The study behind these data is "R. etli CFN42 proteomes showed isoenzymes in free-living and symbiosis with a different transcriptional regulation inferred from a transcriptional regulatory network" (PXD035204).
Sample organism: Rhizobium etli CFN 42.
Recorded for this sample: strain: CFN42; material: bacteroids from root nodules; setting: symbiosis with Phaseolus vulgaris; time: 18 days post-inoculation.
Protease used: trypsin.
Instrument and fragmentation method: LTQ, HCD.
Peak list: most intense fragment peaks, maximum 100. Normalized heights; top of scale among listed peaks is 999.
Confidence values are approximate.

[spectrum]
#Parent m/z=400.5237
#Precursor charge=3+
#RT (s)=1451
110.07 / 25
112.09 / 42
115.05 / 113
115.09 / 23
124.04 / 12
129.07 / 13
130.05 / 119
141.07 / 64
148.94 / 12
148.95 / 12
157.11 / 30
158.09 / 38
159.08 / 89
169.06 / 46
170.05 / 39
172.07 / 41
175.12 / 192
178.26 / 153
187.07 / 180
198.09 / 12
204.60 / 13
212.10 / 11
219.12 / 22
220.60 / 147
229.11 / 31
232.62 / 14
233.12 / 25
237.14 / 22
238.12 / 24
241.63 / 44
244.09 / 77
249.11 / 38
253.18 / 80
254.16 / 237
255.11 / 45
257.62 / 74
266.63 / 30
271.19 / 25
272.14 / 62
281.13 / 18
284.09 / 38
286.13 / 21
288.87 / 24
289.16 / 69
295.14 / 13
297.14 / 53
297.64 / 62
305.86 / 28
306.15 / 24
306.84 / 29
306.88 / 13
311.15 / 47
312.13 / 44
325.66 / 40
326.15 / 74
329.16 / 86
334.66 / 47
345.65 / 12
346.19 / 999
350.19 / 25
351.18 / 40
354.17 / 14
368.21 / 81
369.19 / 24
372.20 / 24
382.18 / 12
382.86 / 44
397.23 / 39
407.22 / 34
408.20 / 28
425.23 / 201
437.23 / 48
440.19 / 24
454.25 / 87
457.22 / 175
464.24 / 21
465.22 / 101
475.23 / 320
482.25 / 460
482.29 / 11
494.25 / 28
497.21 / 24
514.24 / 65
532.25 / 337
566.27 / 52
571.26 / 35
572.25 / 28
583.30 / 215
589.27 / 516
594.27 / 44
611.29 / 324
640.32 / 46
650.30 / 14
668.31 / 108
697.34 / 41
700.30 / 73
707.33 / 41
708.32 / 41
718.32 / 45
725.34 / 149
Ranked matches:
- RPNGGEGGEGNR (prob. 0.99)
Formula: C45H74N20O19
Calculated monoisotopic mass: 1198.5439 Da
Bond coverage: 10 of 11
Neutral mass: 1198.549 Da
Matched peaks: immonium R-NH3 112.09, internal GG 115.05, y(1)-H2O 157.11, y(1)-NH3 158.09, internal GE-CO 159.08, internal GE-H2O 169.06, internal NG 172.07, y(1) 175.12, internal GE 187.07, b(4)-NH3²⁺ 204.60, internal PN 212.10, y(4)-H2O²⁺ 229.11, b(5)-H2O²⁺ 232.62, b(5)-NH3²⁺ 233.12, b(2)-NH3 237.14, y(4)²⁺ 238.12, b(5)²⁺ 241.63, internal GGE 244.09, b(2) 254.16, y(5)-H2O²⁺ 257.62, y(5)²⁺ 266.63, y(2)-NH3 272.14, y(6)-H2O²⁺ 286.13, y(2) 289.16, y(6)²⁺ 295.14, b(6)-H2O²⁺ 297.14, b(6)-NH3²⁺ 297.64, b(6)²⁺ 306.15, b(7)-H2O²⁺ 325.66, b(7)-NH3²⁺ 326.15, y(3)-NH3 329.16, b(7)²⁺ 334.66, y(3) 346.19, b(3)-H2O 350.19, b(3)-NH3 351.18, b(8)-H2O²⁺ 354.17, b(3) 368.21, a(4) 397.23, b(4)-H2O 407.22, b(4)-NH3 408.20, b(4) 425.23, a(5) 454.25, y(4)-H2O 457.22, b(5)-H2O 464.24, b(5)-NH3 465.22, y(4) 475.23, b(5) 482.25, y(5)-H2O 514.24, y(5) 532.25, y(6)-H2O 571.26, y(6)-NH3 572.25, a(6) 583.30, y(6) 589.27, b(6)-NH3 594.27, b(6) 611.29, a(7) 640.32, b(7)-H2O 650.30, b(7) 668.31, a(8) 697.34, y(7)-H2O 700.30, b(8)-H2O 707.33, y(7) 718.32, b(8) 725.34